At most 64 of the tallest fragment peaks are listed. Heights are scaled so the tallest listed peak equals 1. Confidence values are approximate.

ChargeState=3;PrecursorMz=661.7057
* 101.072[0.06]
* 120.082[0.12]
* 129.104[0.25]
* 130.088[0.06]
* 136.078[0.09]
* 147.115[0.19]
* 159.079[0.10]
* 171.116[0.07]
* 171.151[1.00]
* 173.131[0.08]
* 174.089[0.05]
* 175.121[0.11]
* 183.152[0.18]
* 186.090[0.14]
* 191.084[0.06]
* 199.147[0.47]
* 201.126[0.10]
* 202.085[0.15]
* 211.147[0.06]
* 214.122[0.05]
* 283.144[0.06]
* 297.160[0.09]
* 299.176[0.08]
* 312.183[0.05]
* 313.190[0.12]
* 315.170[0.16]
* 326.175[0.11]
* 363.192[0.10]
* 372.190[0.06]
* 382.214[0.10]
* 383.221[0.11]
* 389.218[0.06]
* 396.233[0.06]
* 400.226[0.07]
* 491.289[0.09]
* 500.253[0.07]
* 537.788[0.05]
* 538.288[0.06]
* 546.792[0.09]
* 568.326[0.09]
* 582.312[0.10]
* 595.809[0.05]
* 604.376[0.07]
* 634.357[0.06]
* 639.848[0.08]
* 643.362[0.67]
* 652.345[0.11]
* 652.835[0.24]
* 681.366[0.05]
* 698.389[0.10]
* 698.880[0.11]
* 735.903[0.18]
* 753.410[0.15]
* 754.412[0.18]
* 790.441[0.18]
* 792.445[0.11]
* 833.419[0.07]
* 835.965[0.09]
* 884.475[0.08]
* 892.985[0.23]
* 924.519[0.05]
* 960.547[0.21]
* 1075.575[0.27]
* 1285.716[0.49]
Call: VVNSLGQPIDGLGEIKTDK
Confidence: 0.99
Monoisotopic mass: 1982.0684 Da; Precursor mass error: +13.5 ppm; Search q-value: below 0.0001; Observed mass: 1982.095 Da
What each peak is:
171.15 → a2
643.36 → y12²⁺
1285.72 → y12
199.15 → b2
1075.58 → y10
129.10 → y1-H2O
892.99 → y17²⁺
960.55 → y9
147.12 → y1
735.90 → y14²⁺
790.44 → y7
183.15 → internal-PI-CO
315.17 → internal-NSL
202.09 → internal-NS
186.09 → internal-GQ
313.19 → b3
326.18 → internal-PID
792.45 → y15²⁺
698.88 → y13-NH3²⁺
698.39 → b7
363.19 → y3
201.13 → internal-SL
382.21 → b4-H2O
297.16 → internal-NSL-H2O
835.97 → y16²⁺
491.29 → y4
173.13 → internal-SL-CO
884.48 → y17-NH3²⁺
299.18 → internal-LGQ
400.23 → b4
171.12 → internal-LG
604.38 → y5
634.36 → y12-H2O²⁺
283.14 → internal-GQP
211.15 → internal-PI
372.19 → internal-NSLG
538.29 → y10²⁺
101.07 → immonium Q
130.09 → y1-NH3
174.09 → internal-NS-CO
681.37 → b7-NH3
214.12 → internal-VN

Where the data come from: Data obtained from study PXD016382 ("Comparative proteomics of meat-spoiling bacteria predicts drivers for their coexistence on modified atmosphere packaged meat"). Sample details: material: bacterial cells; medium: meat simulation medium; time: exponential growth phase. Proteolysis: trypsin. Fragmentation was carried out by HCD, with Q Exactive HF-X as the instrument.